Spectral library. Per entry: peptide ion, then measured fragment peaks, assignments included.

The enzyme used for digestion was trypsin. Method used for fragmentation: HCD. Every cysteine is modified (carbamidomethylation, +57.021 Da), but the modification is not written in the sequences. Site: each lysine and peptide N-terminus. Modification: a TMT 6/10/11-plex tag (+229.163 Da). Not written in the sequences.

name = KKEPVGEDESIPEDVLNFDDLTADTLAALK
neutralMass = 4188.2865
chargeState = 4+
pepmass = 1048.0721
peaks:
951.046 <100> [b11^2 M+1]  376.273 <80> [y1]  894.505 <78> [b10^2 M+1]  1121.607 <76>  631.429 <68> [y4]  950.545 <66> [b11^2]  894.004 <64> [b10^2]  560.392 <59> [y3]
786.468 <51>  489.356 <51> [y2]  230.169 <47> [whole tag]  342.127 <40> [int. PED]  937.049 <38>  748.074 <37>  430.283 <29>  936.547 <28>
942.040 <27> [b11-NH3^2]  795.494 <26>  785.969 <26> [b8^2]  120.080 <25> [imm F]  850.990 <25> [b9^2 M+1]  885.498 <24> [b10-NH3^2]  1121.106 <23> [b14^2]  1171.141 <23> [b15^2 M+1]
744.511 <19> [y5]  960.585 <18> [y7]  884.999 <17> [b10-H2O^2]  880.508 <16>  441.195 <16> [int. PEDV]  845.558 <15> [y6]  949.568 <15>  850.488 <15> [b9^2]
1132.667 <15> [y9]  136.075 <14>  591.364 <14>  1031.625 <14> [y8]  880.003 <13>  941.543 <13> [b11-H2O^2]  1284.703 <13>  619.360 <13>
1227.684 <12>  227.101 <12> [int. EP]  413.201 <11>  378.126 <11> [int. FDD]  696.425 <10>  635.925 <10> [b5^2 M+1]  1020.640 <10>  1170.641 <10> [b15^2]
781.433 <10>  747.741 <9> [b14^3]  365.215 <9>  596.672 <9>  847.507 <9>  734.423 <9>  247.127 <9>  590.364 <9>
331.216 <9>  1473.757 <9>  228.133 <9> [int. LN]  360.210 <8>  537.364 <8> [b3^2]  1065.626 <8>  635.422 <8> [b5^2]  215.137 <8> [int. LT]
END
Confidence in the match: 0.99

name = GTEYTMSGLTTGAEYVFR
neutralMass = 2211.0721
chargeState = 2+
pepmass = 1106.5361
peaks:
230.169 <100> [whole tag]  517.278 <88> [b3]  175.118 <82> [y1]  781.387 <53> [b5]  2055.939 <49>  1056.478 <49> [b8]  680.340 <48> [b4]  489.284 <44> [a3]
584.315 <44> [y4]  652.345 <34> [a4]  1301.646 <32> [y12 M+1]  912.426 <32> [b6]  1696.794 <31>  1300.643 <31> [y12]  1169.562 <30> [b9]  287.190 <30> [b1]
1533.731 <30> [y14 M+1]  1432.686 <29> [y13 M+1]  388.237 <29> [b2]  2054.937 <28>  1098.030 <27> [parent-NH3^2]  1085.024 <27>  305.159 <26> [y2-NH3]  999.457 <26> [b7]
1213.611 <25> [y11]  360.242 <25> [a2]  136.075 <25> [imm Y]  1532.730 <22> [y14]  1431.682 <21> [y13]  753.392 <19> [a5]  841.414 <18> [y7]  1043.507 <18> [y9]
120.080 <16> [imm F]  158.091 <16> [y1-NH3]  942.460 <15> [y8]  2037.923 <15>  763.376 <15> [b5-H2O]  1695.792 <14> [y15]  188.158 <14>  1270.608 <14> [b10]
737.357 <13>  322.185 <13> [y2]  259.195 <13> [a1]  1983.905 <13>  1825.836 <13>  1629.756 <12> [b14 M+1]  1143.462 <12>  190.096 <11>
421.253 <11> [y3]  2011.915 <10>  123.005 <10>  519.738 <10>  1628.758 <10> [b14]  1256.689 <9>  112.086 <9> [imm R-NH3]  1038.465 <9> [b8-H2O]
1500.716 <9>  884.431 <8> [a6]  1255.677 <8>  661.349 <8>  185.091 <8>  1069.616 <8>  176.158 <8>  706.338 <8>
END
Confidence in the match: 0.99

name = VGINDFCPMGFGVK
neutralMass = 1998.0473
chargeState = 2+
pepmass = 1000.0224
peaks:
230.169 <100> [whole tag]  728.408 <80> [b5]  964.541 <58> [y7]  376.273 <43> [y1]  386.258 <38> [b2]  1035.505 <33> [b7]  532.362 <31> [y3]  736.450 <31> [y5]
1007.510 <28> [a7]  301.242 <27> [a1]  329.237 <27> [b1]  875.476 <22> [b6]  499.341 <18> [b3]  471.346 <18> [a3]  679.429 <16> [y4]  613.383 <15> [b4]
1124.571 <14> [y8]  1271.639 <12> [y9]  475.341 <11> [y2]  847.481 <9> [a6]  1841.911 <8>  120.080 <8> [imm F]  188.158 <8>  1320.617 <8> [b10]
867.489 <7> [y6]  1263.597 <7> [b9]  944.497 <7>  176.158 <7>  656.425 <7>  807.416 <6>  1670.810 <5> [y13]  173.148 <5>
1235.602 <5> [a9]  1439.690 <5> [a11]  1500.705 <5> [y11]  1524.705 <5> [b12]  1386.664 <5> [y10]  286.120 <5> [int. PMG]  1467.683 <4> [b11]  991.512 <4> [parent-NH3^2]
585.388 <4> [a4]  133.042 <4> [imm C(cam)]  186.152 <4>  405.193 <4>  1843.920 <4>  561.281 <4>  230.076 <3> [int. ND]  229.165 <3>
946.531 <3>  589.276 <3> [int. PMGFGV]  809.427 <3>  175.155 <3>  377.143 <3> [int. NDF]  1132.558 <3> [b8]  1018.479 <3> [b7-NH3]  229.099 <3> [int. PM]
490.207 <3> [int. PMGFG]  990.484 <3>  735.379 <3>  201.104 <3> [int. PM-CO]  1840.908 <3>  1623.773 <2> [b13]  389.128 <2> [int. CPM]  400.180 <2> [int. GIND]
END
Confidence in the match: 0.99

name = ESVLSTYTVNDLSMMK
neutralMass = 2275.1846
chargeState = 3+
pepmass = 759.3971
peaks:
136.075 <100> [imm Y]  725.383 <98> [y4]  658.392 <91> [b4]  545.309 <89> [b3]  376.273 <87> [y1]  507.312 <85> [y2]  230.169 <83> [whole tag]  828.459 <71> [b6-H2O]
745.423 <68> [b5]  846.470 <60> [b6]  638.352 <50> [y3]  1092.568 <43> [b8-H2O]  727.414 <43> [b5-H2O]  446.242 <27> [b2]  838.466 <25> [y5]  1009.531 <24> [b7]
173.127 <21> [int. LS-CO]  201.122 <21> [int. LS]  585.376 <21>  230.075 <20> [int. ND]  1067.534 <19> [y7]  606.361 <18>  991.522 <18> [b7-H2O]  1110.580 <18> [b8]
343.252 <16>  247.106 <15> [int. TY-H2O]  684.444 <15>  517.314 <15> [a3]  364.210 <14>  359.210 <14> [b1]  912.554 <14>  1360.781 <13>
953.491 <13> [y6]  348.153 <13>  237.122 <12> [int. TY-CO]  667.352 <12>  414.734 <11>  1362.791 <11>  906.427 <11>  818.475 <11> [a6]
555.794 <11>  265.116 <10> [int. TY]  802.442 <10>  981.537 <10> [a7]  456.335 <10>  315.257 <9>  834.470 <9>  331.216 <9> [a1]
810.448 <9>  528.779 <9>  582.325 <9>  721.385 <8>  329.143 <8> [int. VND]  343.159 <8> [int. NDL]  546.788 <7>  557.381 <7>
430.190 <7> [int. TVND]  405.729 <7>  933.539 <7>  1175.663 <7>  642.340 <7>  329.700 <7>  1066.564 <6>  630.400 <6> [a4]
END
Confidence in the match: 0.99